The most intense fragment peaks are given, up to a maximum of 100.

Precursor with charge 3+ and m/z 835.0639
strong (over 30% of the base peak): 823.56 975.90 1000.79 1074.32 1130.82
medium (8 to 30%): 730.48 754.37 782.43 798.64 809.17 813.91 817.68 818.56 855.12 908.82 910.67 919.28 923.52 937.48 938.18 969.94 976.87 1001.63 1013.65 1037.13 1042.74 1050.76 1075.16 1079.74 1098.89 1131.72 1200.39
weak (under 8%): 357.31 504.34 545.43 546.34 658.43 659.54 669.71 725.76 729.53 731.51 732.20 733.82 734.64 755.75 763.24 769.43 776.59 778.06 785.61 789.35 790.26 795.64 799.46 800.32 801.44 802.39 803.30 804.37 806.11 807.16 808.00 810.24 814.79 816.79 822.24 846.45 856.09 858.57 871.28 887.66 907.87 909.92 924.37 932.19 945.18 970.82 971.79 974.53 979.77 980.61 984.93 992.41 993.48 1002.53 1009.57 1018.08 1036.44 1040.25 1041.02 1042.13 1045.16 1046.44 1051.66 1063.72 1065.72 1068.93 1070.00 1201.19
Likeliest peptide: NELM(ox)YQLEQDHDLQ(deam)AILQER - 90%
Backbone bonds with an ion: 10 of 19
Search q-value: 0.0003
From protein: ATP-dependent RNA helicase A (DHX9, Q08211)
Residues: 366-385
What each peak is:
1130.82: y18^2+
1000.79: y16^2+
1074.32: y17^2+
823.56: b13^2+
754.37: y18^3+
855.12: y14^2+
798.64: y13^2+
919.28: y15^2+
923.52: b15^2+
729.53: y6
545.43: y4
858.57: y7
504.34: b4
357.31: b3
658.43: y5

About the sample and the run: Taxon: Homo sapiens. The digest was prepared with trypsin. Fragment tolerance: 0.5 m/z.